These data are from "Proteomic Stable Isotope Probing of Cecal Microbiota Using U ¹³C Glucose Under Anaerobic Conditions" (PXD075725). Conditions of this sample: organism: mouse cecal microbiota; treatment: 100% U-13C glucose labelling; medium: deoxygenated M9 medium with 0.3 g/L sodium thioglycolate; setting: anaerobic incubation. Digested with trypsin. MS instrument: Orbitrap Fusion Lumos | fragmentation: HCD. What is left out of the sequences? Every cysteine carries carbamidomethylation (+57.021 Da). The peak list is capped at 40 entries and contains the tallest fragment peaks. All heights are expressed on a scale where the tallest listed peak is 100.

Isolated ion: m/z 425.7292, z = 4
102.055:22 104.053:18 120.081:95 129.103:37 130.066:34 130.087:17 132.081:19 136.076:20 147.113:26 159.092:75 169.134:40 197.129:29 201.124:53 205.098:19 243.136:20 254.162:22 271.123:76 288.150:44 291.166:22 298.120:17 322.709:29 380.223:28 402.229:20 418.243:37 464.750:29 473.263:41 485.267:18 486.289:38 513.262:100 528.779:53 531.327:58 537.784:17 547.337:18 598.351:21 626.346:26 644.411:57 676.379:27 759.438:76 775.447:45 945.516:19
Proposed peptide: MRPQLEWDLIRDK - secure, 99%
PTMs: none; Mass error: +0.1 ppm; Intensity explained: 66%; Bond coverage: 9 of 12; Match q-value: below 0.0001; Neutral mass: 1698.888 Da
Annotation:
102.055 22 immonium E
104.053 18 immonium M
120.081 95 ?
129.103 37 y1-H2O
130.066 34 ?
130.087 17 y1-NH3
132.081 19 ?
136.076 20 ?
147.113 26 y1
159.092 75 immonium W
169.134 40 ?
197.129 29 ?
201.124 53 ?
205.098 19 ?
243.136 20 int. LE
254.162 22 int. RP
271.123 76 b2-NH3
288.150 44 b2
291.166 22 ?
298.120 17 ?
322.709 29 y5 2+
380.223 28 y6 2+
402.229 20 ?
418.243 37 y3
464.750 29 y7-NH3 2+
473.263 41 y7 2+
485.267 18 a4
486.289 38 ?
513.262 100 b4
528.779 53 y8-H2O 2+
531.327 58 y4
537.784 17 y8 2+
547.337 18 ?
598.351 21 a5
626.346 26 b5
644.411 57 y5
676.379 27 ?
759.438 76 y6
775.447 45 ?
945.516 19 y7